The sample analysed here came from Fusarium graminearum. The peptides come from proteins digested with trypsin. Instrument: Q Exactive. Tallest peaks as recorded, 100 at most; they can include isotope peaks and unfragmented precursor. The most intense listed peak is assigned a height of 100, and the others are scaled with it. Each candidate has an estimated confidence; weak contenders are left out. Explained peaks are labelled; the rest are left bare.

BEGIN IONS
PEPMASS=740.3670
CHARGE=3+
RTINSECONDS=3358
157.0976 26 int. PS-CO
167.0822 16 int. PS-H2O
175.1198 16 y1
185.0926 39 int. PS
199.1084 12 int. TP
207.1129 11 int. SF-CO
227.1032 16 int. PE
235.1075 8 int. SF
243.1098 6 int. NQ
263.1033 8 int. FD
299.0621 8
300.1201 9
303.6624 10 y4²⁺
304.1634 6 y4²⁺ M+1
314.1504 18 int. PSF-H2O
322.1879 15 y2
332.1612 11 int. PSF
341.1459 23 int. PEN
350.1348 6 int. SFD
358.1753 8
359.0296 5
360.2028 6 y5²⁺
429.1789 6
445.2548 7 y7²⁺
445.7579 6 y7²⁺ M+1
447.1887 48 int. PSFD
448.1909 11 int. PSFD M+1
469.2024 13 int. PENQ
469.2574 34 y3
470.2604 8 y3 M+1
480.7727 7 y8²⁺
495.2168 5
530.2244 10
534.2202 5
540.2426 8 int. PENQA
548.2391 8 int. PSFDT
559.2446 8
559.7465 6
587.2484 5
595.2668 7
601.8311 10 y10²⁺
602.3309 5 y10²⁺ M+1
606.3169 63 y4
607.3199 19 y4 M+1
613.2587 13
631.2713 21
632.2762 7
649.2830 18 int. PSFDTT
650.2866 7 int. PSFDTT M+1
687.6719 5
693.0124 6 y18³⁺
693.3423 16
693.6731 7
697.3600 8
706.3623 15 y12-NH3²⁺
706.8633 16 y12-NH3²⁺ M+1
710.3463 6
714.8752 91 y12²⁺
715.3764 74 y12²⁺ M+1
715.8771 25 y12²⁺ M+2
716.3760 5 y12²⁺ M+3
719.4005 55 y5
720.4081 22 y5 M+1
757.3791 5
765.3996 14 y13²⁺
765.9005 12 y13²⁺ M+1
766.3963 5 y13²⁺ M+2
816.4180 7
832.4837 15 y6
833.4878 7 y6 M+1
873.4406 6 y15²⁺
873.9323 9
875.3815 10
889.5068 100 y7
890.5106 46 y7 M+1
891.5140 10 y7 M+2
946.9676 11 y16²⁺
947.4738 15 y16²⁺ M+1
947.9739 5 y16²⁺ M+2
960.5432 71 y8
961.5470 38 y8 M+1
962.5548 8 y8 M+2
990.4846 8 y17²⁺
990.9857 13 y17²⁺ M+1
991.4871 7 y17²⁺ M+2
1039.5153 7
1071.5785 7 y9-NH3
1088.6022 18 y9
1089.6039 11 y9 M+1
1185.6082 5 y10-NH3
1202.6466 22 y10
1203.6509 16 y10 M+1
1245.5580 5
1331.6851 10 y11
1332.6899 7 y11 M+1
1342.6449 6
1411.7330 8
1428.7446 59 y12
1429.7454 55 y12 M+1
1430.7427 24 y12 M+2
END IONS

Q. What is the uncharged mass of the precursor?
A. Neutral mass = 3 × (m/z − 1.00728) = 2218.079 Da.

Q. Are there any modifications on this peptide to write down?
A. None to report.

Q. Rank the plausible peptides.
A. AAPSFDTTPENQAGILHFFR (0.99)